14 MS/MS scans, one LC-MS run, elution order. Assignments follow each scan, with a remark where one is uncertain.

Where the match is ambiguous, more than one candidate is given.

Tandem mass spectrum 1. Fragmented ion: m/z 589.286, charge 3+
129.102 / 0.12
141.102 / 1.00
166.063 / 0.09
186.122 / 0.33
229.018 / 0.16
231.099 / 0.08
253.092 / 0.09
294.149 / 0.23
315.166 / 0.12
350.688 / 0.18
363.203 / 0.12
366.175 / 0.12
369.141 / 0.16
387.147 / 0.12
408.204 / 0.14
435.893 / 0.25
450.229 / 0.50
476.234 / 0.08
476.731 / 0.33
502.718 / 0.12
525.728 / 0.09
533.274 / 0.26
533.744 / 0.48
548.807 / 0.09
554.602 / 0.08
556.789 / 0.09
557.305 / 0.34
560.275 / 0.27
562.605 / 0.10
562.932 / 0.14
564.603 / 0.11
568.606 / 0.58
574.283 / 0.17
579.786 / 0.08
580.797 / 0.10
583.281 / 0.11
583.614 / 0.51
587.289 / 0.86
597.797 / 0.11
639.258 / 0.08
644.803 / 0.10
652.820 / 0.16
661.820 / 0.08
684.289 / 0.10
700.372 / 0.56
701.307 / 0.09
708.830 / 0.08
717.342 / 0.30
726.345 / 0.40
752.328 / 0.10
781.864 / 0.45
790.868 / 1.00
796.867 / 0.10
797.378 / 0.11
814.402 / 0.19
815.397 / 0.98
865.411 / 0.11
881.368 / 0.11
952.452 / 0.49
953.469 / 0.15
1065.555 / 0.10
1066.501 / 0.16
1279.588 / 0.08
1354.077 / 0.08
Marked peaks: y3 +TRS = 363.20, y4 +S = 450.23, y5 +H = 587.29, y5^2 = 294.15, y6 +I = 700.37, y6^2 = 350.69, y7 +D = 815.40, y7^2 = 408.20, y8 +H = 952.45, y8^2 = 476.73, y9 +L = 1065.56, y9^2 = 533.27, y10^2 +E = 597.80, y11^2 +Q = 661.82, y12^2 +E = 726.35, y13^2 +E = 790.87, b2 +K(cam)E = 315.17, b5 +EQE = 701.31, b6 +L = 814.40, b7^2 +H = 476.23, b8 +D = 1066.50, b8^2 = 533.74, y11-18^2 = 652.82, y12-18^2 = 717.34, y13-18^2 = 781.86, b5-17 = 684.29, b6-17 = 797.38, prec-18^3 = 583.28, prec-17^3 = 583.61, int(HD) = 253.09, int(LHD) = 366.18
Call: K(cam)EEQELHDIHSTRS - 65%; or (cam)-KEEQELHDIHSTRS - 20%

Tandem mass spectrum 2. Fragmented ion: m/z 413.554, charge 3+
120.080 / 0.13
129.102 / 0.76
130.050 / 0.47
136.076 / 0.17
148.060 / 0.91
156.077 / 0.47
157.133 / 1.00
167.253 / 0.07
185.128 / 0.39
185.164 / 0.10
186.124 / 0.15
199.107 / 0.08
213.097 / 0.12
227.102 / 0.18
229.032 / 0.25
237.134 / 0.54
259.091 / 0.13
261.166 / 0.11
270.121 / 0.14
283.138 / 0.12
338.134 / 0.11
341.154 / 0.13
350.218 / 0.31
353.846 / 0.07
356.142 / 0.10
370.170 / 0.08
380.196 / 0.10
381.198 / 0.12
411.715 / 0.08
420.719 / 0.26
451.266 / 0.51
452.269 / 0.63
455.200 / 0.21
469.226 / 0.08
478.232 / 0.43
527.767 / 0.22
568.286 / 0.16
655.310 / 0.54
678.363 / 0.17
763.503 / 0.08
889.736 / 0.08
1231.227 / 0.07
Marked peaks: y1 +H = 156.08, y2 +G = 213.10, y3 +G = 270.12, y4 +A = 341.15, y5 +N = 455.20, y6 +I = 568.29, y7 +S = 655.31, y9^2 +GK = 420.72, y10^2 +D = 478.23, y11^2 +V = 527.77, b2 +AL = 185.13, y9-18^2 = 411.72, y10-18^2 = 469.23, a2 = 157.13
Call: ALVDGKSINAGGH - 99%
Molecular formula: C52H87N17O18 | Matched intensity: 39% | Backbone bonds with an ion: 10 of 12

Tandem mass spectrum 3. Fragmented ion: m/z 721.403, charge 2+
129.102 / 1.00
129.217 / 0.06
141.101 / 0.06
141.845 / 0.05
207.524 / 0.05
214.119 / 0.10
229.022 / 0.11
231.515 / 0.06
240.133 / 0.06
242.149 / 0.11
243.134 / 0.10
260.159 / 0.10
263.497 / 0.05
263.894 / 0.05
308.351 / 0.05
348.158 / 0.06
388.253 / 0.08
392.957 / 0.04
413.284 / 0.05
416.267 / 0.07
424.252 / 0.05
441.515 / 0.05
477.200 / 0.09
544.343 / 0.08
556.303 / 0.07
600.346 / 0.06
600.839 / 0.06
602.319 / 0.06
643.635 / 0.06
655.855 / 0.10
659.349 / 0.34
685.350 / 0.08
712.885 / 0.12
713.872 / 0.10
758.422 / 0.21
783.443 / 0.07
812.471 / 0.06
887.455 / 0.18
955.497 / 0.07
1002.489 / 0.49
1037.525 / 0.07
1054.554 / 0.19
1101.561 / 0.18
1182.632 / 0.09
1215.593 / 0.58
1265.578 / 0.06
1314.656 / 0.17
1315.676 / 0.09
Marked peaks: y2 +QI = 260.16, y3 +K = 388.25, y5 +GV = 544.34, b7 = 783.44, b9 +N(deam)G = 955.50, b10 +V = 1054.55, b11 +K = 1182.63, b12^2 +Q = 655.86, y2-18 = 242.15, y2-17 = 243.13, b2-18 = 240.13, b10-17 = 1037.53, prec-17^2 = 712.89
Call: KEIQNAVN(deam)GVKQI - 50%; or KEIQN(deam)AVNGVKQI - 30%; or KEIQ(deam)NAVNGVKQI - 15%

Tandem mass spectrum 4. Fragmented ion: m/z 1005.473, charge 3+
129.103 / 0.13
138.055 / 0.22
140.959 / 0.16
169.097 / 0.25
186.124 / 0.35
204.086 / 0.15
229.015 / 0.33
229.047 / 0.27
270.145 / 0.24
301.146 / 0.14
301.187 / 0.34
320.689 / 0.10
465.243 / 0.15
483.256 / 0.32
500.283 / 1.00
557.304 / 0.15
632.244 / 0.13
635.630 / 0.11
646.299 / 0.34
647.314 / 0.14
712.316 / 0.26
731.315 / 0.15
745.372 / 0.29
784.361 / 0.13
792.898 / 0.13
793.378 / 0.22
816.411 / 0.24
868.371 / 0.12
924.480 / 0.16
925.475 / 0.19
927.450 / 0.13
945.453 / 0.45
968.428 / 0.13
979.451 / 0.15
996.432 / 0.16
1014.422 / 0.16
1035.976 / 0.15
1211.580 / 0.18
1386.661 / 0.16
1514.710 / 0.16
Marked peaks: y5 = 646.30, y6 +V = 745.37, y7 +A = 816.41, y8 +E = 945.45, b3 +KAT = 301.19, b5 +AQ = 500.28, b9 = 924.48, b12 +TGE = 1211.58, y8-18 = 927.45, b5-17 = 483.26, b16-17^2 = 784.36
Call: KATAQPPTETGESSQAEENIEAVDETK(cam)P - 25%; or KATAQPPTETGESSQAEENIEAVD(cam)ETKP - 5%; or KATAQPPTETGESSQAEENIEAVDE(cam)TKP - 5%; or anything else - 65%

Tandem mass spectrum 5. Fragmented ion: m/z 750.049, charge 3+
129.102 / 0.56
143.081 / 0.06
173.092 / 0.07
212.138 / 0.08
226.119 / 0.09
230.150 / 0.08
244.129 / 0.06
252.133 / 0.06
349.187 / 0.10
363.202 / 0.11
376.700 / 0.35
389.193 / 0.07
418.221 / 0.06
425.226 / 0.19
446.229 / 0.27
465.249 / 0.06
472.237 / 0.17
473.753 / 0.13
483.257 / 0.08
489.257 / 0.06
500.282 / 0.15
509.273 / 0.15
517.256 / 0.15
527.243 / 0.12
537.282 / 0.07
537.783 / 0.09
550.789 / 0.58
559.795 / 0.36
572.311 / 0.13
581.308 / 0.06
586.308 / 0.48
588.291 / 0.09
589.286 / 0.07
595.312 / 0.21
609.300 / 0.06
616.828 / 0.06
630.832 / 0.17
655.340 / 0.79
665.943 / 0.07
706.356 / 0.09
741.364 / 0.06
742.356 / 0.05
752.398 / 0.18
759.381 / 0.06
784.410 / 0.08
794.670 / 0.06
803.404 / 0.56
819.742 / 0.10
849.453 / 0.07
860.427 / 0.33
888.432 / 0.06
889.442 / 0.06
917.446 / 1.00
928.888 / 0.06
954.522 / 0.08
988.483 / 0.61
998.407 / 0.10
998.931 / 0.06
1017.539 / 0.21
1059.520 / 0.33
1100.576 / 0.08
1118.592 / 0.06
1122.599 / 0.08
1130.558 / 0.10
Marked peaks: y4 = 472.24, y5 +H = 609.30, y6 +P = 706.36, y7 +P = 803.40, y8 +G = 860.43, y9 +G = 917.45, y10 +A = 988.48, y11 +A = 1059.52, y12 +A = 1130.56, b6 = 655.34, b7 +P = 752.40, b7^2 = 376.70, b8 +P = 849.45, b8^2 = 425.23, b9^2 +P = 473.75, b10 +A = 1017.54, b10^2 = 509.27, b11 +T = 1118.59, b11^2 = 559.80, b12^2 +A = 595.31, b13^2 +A = 630.83, b11-18 = 1100.58, b11-18^2 = 550.79, b12-18^2 = 586.31, int(AA) = 143.08, int(AT) = 173.09, int(PQ) = 226.12, int(ATA) = 244.13, int(GPP) = 252.13, int(PPPA) = 363.20, int(GPPH) = 389.19, int(PATAAA) = 483.26, int(PSQDV) = 527.24
Call: KPSQDVPPPATAAAGGPPHPQLN(deam) - 95%
Molecular formula: C99H154N28O32 | Matched intensity: 72% | Backbone bonds with an ion: 14 of 22

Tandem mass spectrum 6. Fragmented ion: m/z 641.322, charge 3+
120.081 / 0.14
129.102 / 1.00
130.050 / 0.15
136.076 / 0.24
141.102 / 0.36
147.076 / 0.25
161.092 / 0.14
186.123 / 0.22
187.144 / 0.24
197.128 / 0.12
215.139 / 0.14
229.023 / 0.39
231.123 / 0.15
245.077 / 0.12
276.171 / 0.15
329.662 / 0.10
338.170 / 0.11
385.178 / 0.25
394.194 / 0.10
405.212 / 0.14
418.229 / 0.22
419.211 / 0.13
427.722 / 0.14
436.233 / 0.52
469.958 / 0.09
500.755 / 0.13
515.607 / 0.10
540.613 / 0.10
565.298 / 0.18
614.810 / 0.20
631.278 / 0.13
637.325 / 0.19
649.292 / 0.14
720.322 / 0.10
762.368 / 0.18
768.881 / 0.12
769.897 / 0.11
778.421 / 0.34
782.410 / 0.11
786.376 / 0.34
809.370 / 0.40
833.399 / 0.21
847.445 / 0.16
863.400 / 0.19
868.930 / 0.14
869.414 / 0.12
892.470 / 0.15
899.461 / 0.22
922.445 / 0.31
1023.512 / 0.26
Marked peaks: y2 +AA = 161.09, y4 +KE = 418.23, y5 +F = 565.30, y7 +DE = 809.37, y8 +L = 922.45, y9 +T = 1023.51, y15^2 = 868.93, b1 +(cam)-K = 186.12, b5^2 = 329.66, b6 +Q = 786.38, b7 +I = 899.46, b8^2 +T = 500.76, b10^2 +LD = 614.81, b6-17^2 = 385.18, int(EFK) = 405.21, immonium F = 120.08
Call: (cam)-KNKDDQITLDEFKEAA - 20%; or KNKD(cam)DQITLDEFKEAA - 15%; or KNKDD(cam)QITLDEFKEAA - 15%; or KNK(cam)DDQITLDEFKEAA - 15%; or anything else - 35%

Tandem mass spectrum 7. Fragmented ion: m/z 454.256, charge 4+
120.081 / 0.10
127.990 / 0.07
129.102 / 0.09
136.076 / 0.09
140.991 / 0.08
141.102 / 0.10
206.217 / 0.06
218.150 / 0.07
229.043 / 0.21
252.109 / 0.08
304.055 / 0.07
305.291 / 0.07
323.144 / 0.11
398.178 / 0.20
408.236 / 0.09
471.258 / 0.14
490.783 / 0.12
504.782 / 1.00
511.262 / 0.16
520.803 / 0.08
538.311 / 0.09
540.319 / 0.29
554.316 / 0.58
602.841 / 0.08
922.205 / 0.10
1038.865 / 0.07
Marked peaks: y5 = 398.18, y6 +I = 511.26, b4 = 471.26, b9^2 = 504.78, b10^2 +V = 554.32, b11^2 +P = 602.84, y4-18 = 323.14, b3-18^2 = 141.10, int(GGH) = 252.11, int(PARVN) = 538.31
Call: KGLD(cam)PARVNVPVIGGHAG - 20%; or (cam)-KGLDPARVNVPVIGGHAG - 10%; or K(cam)GLDPARVNVPVIGGHAG - 5%; or anything else - 65%

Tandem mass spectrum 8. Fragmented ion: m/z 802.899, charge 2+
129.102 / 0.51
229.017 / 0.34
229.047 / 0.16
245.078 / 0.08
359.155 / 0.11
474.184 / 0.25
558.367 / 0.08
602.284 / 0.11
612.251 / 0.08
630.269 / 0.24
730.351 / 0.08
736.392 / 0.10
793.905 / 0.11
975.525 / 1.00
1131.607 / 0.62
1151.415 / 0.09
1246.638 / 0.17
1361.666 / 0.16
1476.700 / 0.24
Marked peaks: y8 = 975.53, y10 +GV = 1131.61, y11 +N(deam) = 1246.64, y12 +D = 1361.67, y13 +D = 1476.70, b3 +KDD = 359.16, b4 +N(deam) = 474.18, b6 +GV = 630.27, b13^2 = 736.39, y2-17 = 245.08, y13-17^2 = 730.35, b6-18 = 612.25, prec-18^2 = 793.91
Call: KDDN(deam)GVPFVRTIQD - 90%
Molecular formula: C69H109N19O25 | Matched intensity: 71% | Backbone bonds with an ion: 6 of 13

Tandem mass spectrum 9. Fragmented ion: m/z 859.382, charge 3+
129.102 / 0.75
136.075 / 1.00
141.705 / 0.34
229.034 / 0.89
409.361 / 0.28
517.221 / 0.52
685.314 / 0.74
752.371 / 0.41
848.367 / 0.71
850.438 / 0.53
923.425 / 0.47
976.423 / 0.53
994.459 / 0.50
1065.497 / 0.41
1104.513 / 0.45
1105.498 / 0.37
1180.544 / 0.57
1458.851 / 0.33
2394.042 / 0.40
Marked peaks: y7 = 923.43, y8 +A = 994.46, y9 +A = 1065.50, y10 +D = 1180.54, b5 = 517.22, b7 +PA = 685.31, b8 +Y = 848.37, b9 +Q = 976.42, b10 +Q = 1104.51, b21 = 2394.04, immonium Y = 136.08
Call: KGESDPAYQQYQDAANNLREDY isolated at M+1 - 90%
Molecular formula: C109H159N31O42 | Matched intensity: 62% | Backbone bonds with an ion: 10 of 21

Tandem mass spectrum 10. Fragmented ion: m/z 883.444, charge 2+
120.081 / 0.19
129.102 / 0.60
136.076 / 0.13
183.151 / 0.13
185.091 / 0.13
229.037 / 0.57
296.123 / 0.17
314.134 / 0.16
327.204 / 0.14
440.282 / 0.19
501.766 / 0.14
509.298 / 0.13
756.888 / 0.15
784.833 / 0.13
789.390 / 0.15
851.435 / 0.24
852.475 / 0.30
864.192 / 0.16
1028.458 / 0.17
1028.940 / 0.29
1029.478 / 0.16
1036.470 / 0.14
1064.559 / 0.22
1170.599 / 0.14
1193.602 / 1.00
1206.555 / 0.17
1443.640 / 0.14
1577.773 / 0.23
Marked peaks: b3 +KPT = 327.20, b4 +L = 440.28, b8 = 852.48, b10 +PD = 1064.56, b11 +E = 1193.60, b15 = 1577.77, b15^2 = 789.39, int(EPS-18) = 296.12, int(EPS) = 314.13
Call: KPTLPDLSPDEPSEALG - 90%
Molecular formula: C77H124N18O29 | Matched intensity: 40% | Backbone bonds with an ion: 6 of 16

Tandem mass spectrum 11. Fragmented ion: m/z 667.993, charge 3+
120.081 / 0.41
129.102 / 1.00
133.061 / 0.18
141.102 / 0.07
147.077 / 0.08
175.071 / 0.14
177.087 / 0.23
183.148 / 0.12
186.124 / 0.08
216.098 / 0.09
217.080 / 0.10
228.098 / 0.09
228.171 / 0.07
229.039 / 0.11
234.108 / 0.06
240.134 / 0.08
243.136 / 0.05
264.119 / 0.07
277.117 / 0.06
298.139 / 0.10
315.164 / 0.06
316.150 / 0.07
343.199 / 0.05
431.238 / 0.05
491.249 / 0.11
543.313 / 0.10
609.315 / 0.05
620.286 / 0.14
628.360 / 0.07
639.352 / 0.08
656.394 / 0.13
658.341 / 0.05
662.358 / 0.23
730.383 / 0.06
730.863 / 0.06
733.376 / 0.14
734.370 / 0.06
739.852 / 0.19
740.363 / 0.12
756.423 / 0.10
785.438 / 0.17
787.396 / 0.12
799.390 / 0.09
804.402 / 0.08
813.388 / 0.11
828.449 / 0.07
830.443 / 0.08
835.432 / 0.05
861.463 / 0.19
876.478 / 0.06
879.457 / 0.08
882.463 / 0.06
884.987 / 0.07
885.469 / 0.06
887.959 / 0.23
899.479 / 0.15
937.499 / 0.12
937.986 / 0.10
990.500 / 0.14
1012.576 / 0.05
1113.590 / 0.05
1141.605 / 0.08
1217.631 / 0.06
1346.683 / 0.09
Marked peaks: y2 +SA = 177.09, y3 +S = 264.12, b1 +(cam)-K = 186.12, b2 +E = 315.16, b5 +LTE = 658.34, b12^2 = 739.85, b13^2 +F = 813.39, b2-17 = 298.14, immonium F = 120.08
Call: (cam)-KELTEEKESAFEFLSSA - 20%; or KE(cam)LTEEKESAFEFLSSA - 10%; or anything else - 70%

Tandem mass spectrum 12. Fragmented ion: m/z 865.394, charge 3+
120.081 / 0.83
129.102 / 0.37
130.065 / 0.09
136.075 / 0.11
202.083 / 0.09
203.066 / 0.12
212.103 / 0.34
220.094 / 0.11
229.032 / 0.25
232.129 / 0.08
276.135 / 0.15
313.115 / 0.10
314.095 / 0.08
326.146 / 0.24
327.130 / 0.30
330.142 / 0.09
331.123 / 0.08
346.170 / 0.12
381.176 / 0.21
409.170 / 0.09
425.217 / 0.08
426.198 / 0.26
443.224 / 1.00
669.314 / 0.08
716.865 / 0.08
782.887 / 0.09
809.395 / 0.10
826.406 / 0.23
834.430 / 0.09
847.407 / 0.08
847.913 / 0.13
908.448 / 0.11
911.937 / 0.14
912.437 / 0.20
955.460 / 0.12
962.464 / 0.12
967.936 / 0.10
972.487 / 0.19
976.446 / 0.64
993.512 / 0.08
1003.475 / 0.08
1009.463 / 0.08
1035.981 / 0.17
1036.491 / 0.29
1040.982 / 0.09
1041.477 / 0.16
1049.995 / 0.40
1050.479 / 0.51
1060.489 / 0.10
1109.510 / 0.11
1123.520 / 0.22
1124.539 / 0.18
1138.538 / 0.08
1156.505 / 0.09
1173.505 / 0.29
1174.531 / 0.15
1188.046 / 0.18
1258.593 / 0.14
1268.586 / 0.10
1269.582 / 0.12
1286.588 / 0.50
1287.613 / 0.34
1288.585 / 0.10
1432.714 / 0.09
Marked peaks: y2 +NS = 220.09, y17^2 = 1060.49, b10 = 1003.48, b14^2 = 782.89, b15^2 +E = 847.41, b16^2 +E = 911.94, b17^2 +E = 976.45, b18^2 +F = 1050.00, b19^2 +F = 1123.52, y2-18 = 202.08, y2-17 = 203.07, y3-18 = 330.14, y3-17 = 331.12, b17-17^2 = 967.94, b18-18^2 = 1040.98, b18-17^2 = 1041.48, immonium F = 120.08, immonium Y = 136.08, b15^2 M+1 = 847.91, b16^2 M+1 = 912.44
Call: KGNSSESIEAIREYEEEFFQNS isolated at M+1 - 90%
Molecular formula: C111H165N29O43 | Matched intensity: 31% | Backbone bonds with an ion: 9 of 21

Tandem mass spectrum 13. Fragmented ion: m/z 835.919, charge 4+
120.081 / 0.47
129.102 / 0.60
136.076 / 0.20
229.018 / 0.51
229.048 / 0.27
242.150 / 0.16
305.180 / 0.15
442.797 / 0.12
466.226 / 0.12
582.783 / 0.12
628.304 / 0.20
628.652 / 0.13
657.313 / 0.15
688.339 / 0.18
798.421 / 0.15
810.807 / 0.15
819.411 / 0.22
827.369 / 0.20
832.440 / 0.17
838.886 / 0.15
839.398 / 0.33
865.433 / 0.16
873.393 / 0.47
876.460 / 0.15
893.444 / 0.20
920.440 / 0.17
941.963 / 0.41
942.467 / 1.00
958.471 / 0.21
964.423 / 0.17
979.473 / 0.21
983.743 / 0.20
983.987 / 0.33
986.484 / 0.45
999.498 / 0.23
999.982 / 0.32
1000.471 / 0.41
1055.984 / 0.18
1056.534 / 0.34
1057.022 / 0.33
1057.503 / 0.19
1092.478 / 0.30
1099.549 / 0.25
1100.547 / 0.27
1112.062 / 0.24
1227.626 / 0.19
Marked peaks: y3 +SAK = 305.18, y16^2 = 893.44, y17^2 +P = 941.96, y17^3 = 628.30, b6 = 657.31, b8 +TD = 873.39, b9 +L = 986.48, b10 +L = 1099.55, b11 +Q = 1227.63, b18^2 = 979.47, y1-18 = 129.10, immonium F = 120.08, y17^2 M+1 = 942.47, b10 M+1 = 1100.55
Call: KDDVAQTDLLQIDPNFGSKEDFDSLLQSAK isolated at M+3 - 90%
Molecular formula: C145H229N37O53 | Matched intensity: 41% | Backbone bonds with an ion: 9 of 29

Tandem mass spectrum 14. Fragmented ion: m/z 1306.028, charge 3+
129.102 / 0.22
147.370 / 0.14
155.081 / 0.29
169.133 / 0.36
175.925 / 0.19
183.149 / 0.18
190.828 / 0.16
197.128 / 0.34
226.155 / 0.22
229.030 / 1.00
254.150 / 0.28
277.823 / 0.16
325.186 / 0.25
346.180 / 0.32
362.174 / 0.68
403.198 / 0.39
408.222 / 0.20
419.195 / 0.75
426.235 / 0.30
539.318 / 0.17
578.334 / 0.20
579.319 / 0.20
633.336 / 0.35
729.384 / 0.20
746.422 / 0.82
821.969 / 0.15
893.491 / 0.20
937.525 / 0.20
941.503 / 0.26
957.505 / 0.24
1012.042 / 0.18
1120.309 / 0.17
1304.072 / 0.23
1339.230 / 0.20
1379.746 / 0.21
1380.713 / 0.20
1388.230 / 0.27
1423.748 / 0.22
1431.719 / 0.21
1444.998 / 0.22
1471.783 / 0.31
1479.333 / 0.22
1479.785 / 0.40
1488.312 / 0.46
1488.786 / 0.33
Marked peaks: y3 +PVM(ox) = 362.17, y4 +G = 419.20, y9 = 957.51, b6 = 633.34, b7 +I = 746.42, b18^2 = 937.53, b26^2 = 1379.75, b28^2 +SL = 1479.79, b7-17 = 729.38, int(GPV) = 254.15, int(PLN) = 325.19, int(PLNT) = 426.24, int(PLNTL) = 539.32
Call: KNSFGVIPSTPLAIHTPLMPNQSIDVSLPLNTLGPVM(ox) isolated at M+1 - 55%; or anything else - 45%

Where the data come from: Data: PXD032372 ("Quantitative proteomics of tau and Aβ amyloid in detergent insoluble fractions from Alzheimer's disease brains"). The material is from Homo sapiens. Recorded for this sample: material: frontal cortex; clinical group: Alzheimer's disease. Proteins were digested with Lys-N. Instrument = Orbitrap Eclipse; fragmentation = HCD.